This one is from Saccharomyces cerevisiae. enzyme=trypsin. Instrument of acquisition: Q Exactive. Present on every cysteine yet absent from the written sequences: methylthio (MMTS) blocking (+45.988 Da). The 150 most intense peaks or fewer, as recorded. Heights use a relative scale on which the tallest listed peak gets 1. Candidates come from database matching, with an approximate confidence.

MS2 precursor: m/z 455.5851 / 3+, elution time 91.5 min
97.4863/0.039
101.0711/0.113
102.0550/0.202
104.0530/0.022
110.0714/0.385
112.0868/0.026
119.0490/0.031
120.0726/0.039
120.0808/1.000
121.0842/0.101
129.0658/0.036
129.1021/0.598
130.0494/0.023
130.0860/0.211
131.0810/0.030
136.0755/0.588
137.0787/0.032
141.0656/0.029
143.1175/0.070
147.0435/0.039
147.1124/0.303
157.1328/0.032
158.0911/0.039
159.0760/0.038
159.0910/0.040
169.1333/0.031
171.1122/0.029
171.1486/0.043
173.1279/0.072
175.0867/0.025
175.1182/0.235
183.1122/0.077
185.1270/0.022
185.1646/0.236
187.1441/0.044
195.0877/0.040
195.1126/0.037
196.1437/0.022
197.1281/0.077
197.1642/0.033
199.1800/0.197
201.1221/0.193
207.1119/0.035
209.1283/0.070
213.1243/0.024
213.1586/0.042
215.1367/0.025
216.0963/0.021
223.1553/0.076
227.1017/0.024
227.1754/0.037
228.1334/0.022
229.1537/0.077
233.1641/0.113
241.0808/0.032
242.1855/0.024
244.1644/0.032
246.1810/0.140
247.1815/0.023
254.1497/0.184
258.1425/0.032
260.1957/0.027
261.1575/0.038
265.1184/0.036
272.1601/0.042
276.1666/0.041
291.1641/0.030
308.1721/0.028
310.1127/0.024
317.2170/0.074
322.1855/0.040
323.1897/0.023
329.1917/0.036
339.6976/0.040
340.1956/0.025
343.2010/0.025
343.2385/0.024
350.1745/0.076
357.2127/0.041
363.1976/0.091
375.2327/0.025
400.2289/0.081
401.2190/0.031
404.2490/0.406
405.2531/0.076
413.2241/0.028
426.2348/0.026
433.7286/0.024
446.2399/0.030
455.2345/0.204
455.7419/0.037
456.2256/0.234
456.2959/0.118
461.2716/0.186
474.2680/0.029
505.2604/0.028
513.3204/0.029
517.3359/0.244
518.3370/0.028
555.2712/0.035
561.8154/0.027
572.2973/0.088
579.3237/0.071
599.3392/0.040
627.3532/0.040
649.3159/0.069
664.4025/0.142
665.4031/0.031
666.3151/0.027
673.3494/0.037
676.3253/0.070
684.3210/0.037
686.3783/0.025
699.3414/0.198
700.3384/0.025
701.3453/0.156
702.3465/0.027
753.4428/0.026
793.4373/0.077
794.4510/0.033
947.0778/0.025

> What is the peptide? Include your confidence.
- KIDSQEFLSAVK - firm, 99%

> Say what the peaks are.
imm Q 101.07, imm E 102.06, imm F 120.08, imm F 13C 121.08, y1-H2O 129.10, y1-NH3 130.09, y1 147.11, y2-NH3 229.15, b2 242.19, y2 246.18, y2 13C 247.18, int LSA-H2O 254.15, int SAV 258.14, int LSA 272.16, y3 317.22, b3 357.21, y4 404.25, y4 13C 405.25, b4-H2O 426.23, y5 517.34, y5 13C 518.34, b5-NH3 555.27, b5 572.30, y6 664.40, y6 13C 665.40, a6 673.35, b6-NH3 684.32, b6 701.35, b6 13C 702.35, y7 793.44

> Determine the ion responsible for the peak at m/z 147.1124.
m/z 147.1124 is due to y1, that is, the last residue (K), charge 1+.

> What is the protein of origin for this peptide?
tRNA (32-2'-O)-methyltransferase regulator TRM732 (TRM732, Q03496), residues 86 to 97.

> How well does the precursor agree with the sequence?
The error is -0.9 ppm, given a calculated m/z of 455.5855.